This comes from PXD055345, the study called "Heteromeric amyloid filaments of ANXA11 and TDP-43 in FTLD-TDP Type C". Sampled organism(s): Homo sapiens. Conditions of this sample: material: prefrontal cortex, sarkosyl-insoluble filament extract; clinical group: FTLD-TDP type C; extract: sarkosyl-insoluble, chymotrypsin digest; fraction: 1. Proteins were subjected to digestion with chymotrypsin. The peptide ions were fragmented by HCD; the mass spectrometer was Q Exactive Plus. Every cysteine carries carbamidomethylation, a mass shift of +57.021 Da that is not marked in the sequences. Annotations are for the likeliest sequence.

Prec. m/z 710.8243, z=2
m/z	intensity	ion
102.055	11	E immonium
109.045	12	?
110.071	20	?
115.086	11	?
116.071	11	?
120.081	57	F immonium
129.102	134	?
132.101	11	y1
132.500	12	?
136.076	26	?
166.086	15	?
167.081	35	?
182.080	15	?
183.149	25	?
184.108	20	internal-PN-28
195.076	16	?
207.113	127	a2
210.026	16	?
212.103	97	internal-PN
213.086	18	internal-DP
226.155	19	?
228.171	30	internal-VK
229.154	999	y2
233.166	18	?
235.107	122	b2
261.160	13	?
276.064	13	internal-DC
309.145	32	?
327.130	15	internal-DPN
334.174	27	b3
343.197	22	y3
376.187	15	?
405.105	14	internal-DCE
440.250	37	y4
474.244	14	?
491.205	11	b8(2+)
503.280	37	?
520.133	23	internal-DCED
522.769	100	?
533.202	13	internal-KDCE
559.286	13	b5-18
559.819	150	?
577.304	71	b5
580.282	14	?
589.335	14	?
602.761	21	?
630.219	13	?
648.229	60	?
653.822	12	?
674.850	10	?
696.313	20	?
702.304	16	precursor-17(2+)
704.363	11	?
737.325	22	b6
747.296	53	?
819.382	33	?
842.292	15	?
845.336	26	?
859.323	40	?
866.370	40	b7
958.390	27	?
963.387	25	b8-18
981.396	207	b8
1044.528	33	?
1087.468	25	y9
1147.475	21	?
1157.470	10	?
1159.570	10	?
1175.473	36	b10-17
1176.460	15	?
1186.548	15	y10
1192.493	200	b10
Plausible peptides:
1. SFVKDCEDPNPL (confidence 99%)
Modifications: only the fixed ones
Formula: C61H93N15O22S
Monoisotopic mass: 1419.6340 Da
Explained intensity: 66%
Bonds covered: 9 of 11
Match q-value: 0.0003
Cleavage: one end was not made by the enzyme
Stretches of unproven order: S1-F2, K4-D5